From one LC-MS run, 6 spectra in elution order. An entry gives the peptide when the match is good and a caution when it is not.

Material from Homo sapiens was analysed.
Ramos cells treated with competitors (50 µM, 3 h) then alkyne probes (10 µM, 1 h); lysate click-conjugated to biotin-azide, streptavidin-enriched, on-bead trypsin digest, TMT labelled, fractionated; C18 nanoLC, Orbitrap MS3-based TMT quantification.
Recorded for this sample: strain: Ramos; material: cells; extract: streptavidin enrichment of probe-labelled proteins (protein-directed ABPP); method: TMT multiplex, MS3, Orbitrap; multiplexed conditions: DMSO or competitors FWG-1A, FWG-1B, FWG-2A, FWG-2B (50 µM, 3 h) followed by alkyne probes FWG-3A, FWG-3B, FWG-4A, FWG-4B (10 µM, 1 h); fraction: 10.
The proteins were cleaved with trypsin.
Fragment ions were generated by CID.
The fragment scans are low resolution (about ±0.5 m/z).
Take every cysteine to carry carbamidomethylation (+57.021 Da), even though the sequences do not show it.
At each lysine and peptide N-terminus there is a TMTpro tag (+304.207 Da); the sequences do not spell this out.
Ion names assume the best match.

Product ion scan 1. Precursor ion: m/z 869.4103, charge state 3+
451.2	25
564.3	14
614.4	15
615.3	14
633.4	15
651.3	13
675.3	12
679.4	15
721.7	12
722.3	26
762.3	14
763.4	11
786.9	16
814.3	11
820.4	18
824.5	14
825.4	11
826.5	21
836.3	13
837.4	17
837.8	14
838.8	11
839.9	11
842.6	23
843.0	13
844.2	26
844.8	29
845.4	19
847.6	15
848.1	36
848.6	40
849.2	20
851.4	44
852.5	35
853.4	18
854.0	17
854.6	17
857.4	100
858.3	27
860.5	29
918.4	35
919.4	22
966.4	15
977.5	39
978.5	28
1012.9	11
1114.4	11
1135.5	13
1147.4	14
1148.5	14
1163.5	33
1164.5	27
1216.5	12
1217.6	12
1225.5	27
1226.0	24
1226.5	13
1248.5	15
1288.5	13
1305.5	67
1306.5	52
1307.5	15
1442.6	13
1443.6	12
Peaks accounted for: y5 = 675.3 | b8^2 = 679.4 | y12^2 = 722.3 | b3 = 762.3 | b10^2 = 786.9 | b11^2 = 844.8 | y7 = 918.4 | y7 13C = 919.4 | b13^2 = 966.4 | b5 = 977.5 | b5 13C = 978.5 | y9 = 1147.4 | b6 = 1163.5 | b6 13C = 1164.5 | b17^2 = 1216.5 | y10 = 1248.5 | y11 = 1305.5 | y11 13C = 1306.5 | y12 = 1442.6 | y12 13C = 1443.6
Candidates:
* FYFTNWHGTNDNEQSVWR with an M+1 precursor - 99%
Explained intensity: 36% | Bonds covered: 10 of 17 | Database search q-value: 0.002 | Taxon: Homo sapiens | Stretches of unproven order: F1-F3, T4-N5, N12-E13, Q14-W17

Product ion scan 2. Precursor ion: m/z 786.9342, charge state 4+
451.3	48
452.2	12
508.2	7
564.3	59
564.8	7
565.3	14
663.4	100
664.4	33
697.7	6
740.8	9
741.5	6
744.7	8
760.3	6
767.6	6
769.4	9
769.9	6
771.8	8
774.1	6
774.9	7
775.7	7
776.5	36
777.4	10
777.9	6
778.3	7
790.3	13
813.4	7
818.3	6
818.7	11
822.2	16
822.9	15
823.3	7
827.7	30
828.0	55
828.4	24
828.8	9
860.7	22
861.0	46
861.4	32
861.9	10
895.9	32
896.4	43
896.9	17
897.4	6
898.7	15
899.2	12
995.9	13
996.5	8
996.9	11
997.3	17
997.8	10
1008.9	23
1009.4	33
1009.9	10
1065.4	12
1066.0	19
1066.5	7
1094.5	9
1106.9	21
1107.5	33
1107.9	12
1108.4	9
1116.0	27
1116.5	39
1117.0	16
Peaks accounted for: y1 = 451.3 | y1 13C = 452.2 | y2 = 564.3 | y3 = 663.4 | y3 13C = 664.4 | b9^2 = 740.8 | y4 = 776.5 | y4 13C = 777.4 | b16^3 = 790.3 | b10-H2O^2 = 813.4 | b10^2 = 822.9 | b17^3 = 828.0 | b18^3 = 861.0 | b11^2 = 896.4 | b19^3 = 898.7 | y6-H2O = 996.5 | b13^2 = 1009.4 | b14^2 = 1066.0 | b15^2 = 1116.5
Candidates:
* IREEWNNFSYFPEITHIVIK with an M+1 precursor - 95%
Explained intensity: 51% | Bonds covered: 10 of 19 | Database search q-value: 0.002 | Taxon: Homo sapiens | Stretches of unproven order: I1-S9, P12-E13

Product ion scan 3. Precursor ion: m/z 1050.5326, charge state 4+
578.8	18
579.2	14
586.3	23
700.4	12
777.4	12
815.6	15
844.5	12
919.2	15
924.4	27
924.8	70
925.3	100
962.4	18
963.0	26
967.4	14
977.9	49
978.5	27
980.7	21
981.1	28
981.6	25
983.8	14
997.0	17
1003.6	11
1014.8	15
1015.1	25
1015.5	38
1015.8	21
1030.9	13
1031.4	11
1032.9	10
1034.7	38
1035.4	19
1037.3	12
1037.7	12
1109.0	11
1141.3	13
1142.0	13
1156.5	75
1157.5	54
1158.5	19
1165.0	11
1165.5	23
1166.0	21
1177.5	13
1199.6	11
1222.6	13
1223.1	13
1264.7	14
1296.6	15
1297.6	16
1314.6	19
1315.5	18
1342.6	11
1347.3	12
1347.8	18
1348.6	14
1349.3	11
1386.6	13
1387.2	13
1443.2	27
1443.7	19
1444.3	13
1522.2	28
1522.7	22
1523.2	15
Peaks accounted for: y4 = 586.3 | y5 = 700.4 | b5 = 815.6 | y10 = 1156.5 | y10 13C = 1157.5 | b18^2 = 1165.0 | b9 = 1264.7 | y12-H2O = 1296.6 | y12-NH3 = 1297.6 | y12 = 1314.6 | y12 13C = 1315.5 | b22^2 = 1386.6 | y14-H2O or y27-H2O^2 = 1522.7
Candidates:
* LVQGISFSQPTCPDHMLLNSQLLGTPGSSQNPWQR with an M+1 precursor - 80%
* LVQGISFSQPTCPDHMLLN(deam)SQLLGTPGSSQNPWQR - 5%
* something unlisted - 15%
A deamidated peptide is hard to tell from a heavier isotope of the unmodified one.
Taxon: Homo sapiens

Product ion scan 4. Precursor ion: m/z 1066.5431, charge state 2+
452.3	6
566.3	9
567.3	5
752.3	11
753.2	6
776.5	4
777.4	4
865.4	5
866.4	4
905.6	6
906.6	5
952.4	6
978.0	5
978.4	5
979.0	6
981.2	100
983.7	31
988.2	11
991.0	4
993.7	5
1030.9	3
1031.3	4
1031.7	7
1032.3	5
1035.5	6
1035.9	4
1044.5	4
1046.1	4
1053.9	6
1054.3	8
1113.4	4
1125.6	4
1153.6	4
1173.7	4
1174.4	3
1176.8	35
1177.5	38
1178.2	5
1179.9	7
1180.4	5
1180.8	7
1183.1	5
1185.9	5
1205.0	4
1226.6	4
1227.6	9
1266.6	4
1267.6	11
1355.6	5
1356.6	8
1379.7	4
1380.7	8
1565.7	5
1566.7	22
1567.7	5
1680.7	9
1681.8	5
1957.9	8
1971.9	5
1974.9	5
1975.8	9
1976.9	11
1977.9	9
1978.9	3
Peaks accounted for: b1 = 452.3 | b2 = 566.3 | y7 = 752.3 | y7 13C = 753.2 | b4 = 776.5 | y8 = 865.4 | y8 13C = 866.4 | b5 = 905.6 | b5 13C = 906.6 | b7 = 1153.6 | y11 = 1226.6 | b8 = 1266.6 | y12 = 1355.6 | b9 = 1379.7 | y14 = 1565.7
Candidates:
* FNPIETFLLGSCASDR with an M+1 precursor - 90%
Explained intensity: 14% | Bonds covered: 7 of 15 | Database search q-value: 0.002 | Taxon: Homo sapiens | Stretches of unproven order: P3-I4, T6-F7, G10-R16

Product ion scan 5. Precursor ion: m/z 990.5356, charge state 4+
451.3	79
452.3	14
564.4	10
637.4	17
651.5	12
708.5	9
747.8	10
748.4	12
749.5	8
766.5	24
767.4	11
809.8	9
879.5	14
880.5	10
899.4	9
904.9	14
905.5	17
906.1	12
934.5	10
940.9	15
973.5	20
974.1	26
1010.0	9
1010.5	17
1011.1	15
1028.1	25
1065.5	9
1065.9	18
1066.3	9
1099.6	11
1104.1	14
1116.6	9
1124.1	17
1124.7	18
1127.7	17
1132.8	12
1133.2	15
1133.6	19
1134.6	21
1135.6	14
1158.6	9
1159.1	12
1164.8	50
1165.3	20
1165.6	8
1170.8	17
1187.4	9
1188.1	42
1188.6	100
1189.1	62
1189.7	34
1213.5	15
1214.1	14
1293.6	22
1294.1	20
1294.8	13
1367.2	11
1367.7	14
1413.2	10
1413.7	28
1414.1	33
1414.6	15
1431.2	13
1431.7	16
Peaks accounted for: y1 = 451.3 | y1 13C = 452.3 | y2 = 564.4 | y3 = 651.5 | y4 = 766.5 | y4 13C = 767.4 | y5 = 879.5 | b12^2 = 904.9 | b14^2 = 1010.0 | y7 = 1099.6 | b6-H2O = 1116.6 | b16^2 = 1124.1 | b6 = 1134.6 | b6 13C = 1135.6 | b17^2 = 1188.6 | b19^2 = 1293.6 | y22^2 = 1413.7
Candidates:
* W(diox)ELLQQM(ox)NVGTRPINLEPIFQGYIDSLK - 80%
* something unlisted - 20%

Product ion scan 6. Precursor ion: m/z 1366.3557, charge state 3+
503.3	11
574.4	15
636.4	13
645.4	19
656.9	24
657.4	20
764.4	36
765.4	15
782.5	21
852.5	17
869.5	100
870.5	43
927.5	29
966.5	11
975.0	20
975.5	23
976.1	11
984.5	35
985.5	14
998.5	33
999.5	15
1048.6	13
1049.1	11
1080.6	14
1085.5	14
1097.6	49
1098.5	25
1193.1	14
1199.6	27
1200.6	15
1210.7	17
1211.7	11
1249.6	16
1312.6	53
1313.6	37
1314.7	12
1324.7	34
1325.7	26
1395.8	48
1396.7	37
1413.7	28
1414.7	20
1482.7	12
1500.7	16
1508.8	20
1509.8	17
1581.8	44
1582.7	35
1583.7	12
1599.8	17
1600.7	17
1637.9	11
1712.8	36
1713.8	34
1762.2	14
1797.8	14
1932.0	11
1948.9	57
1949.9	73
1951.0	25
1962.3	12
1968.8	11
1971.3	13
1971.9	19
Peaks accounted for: y4 = 503.3 | y5 = 574.4 | b3 = 636.4 | y6 = 645.4 | b9^2 = 656.9 | b4 = 764.4 | y7 = 782.5 | y8-NH3 = 852.5 | y8 = 869.5 | y8 13C = 870.5 | b5 = 927.5 | y9-H2O or y18-H2O^2 = 966.5 | y18^2 = 975.5 | y9 = 984.5 | y9 13C = 985.5 | b6 = 998.5 | b6 13C = 999.5 | y19^2 = 1049.1 | y10-NH3 = 1080.6 | b7 = 1085.5 | y10 = 1097.6 | y10 13C = 1098.5 | y21^2 = 1193.1 | b8 = 1199.6 | b8 13C = 1200.6 | y11 = 1210.7 | y11 13C = 1211.7 | y22^2 = 1249.6 | b9 = 1312.6 | b9 13C = 1313.6 | y12 = 1325.7 | b10-H2O = 1395.8 | y13 = 1396.7 | b10 = 1413.7 | b10 13C = 1414.7 | b11-H2O = 1482.7 | b11 = 1500.7 | y14 = 1509.8 | b12-H2O = 1581.8 | b12-H2O 13C = 1582.7 | b12 = 1599.8 | b12 13C = 1600.7 | y15 = 1637.9 | b13 = 1712.8 | b13 13C = 1713.8 | b29^2 = 1762.2 | b30^2 = 1797.8 | y18-H2O = 1932.0 | b33^2 = 1962.3
Candidates:
* EMAQYASNITSVLCQFPSQQIAN(deam)ILDSHAATLNR - 45%
* EMAQYASNITSVLCQFPSQQIANILDSHAATLNR with an M+1 precursor - 25%
* EMAQYASNITSVLCQFPSQQ(deam)IANILDSHAATLNR - 10%
* something unlisted - 20%
A deamidated peptide is hard to tell from a heavier isotope of the unmodified one.